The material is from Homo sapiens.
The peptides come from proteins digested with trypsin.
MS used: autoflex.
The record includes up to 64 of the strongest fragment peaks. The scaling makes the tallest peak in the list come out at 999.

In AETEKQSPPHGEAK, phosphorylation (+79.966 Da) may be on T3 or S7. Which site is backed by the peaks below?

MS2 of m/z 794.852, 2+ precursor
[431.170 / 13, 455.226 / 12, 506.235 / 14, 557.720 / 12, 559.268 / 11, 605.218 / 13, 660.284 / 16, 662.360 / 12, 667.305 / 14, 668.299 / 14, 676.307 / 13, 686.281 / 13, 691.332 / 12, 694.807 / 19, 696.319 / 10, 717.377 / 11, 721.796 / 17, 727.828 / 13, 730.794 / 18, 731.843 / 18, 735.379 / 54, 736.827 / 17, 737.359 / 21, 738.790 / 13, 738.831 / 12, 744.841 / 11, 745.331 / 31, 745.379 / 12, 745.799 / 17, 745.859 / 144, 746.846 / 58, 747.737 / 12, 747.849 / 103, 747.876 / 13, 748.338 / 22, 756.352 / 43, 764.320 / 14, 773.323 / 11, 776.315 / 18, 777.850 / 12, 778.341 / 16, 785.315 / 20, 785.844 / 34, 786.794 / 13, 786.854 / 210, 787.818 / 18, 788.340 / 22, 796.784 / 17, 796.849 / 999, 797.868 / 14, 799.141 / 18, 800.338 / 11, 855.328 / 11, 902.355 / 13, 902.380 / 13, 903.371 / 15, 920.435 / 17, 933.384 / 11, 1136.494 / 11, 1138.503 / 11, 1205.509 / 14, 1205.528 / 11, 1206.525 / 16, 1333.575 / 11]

The modification is placed on S7, which gives AETEKQS(ph)PPHGEAK. S7 accounts for b4 at 431.170, b5 at 559.268 and y8 at 902.380, which T3 cannot do.

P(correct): 99%
Interpreted peaks:
735.379,y7
902.380,y8 +S(ph)
694.807,y12 2+
431.170,b4
559.268,b5 +K
686.281,b12 2+
721.796,b13 2+ +A
717.377,y7-H2O
756.352,b7-H3PO4
933.384,b8-H2O
745.859,p-H3PO4 2+
785.844,p-H2O 2+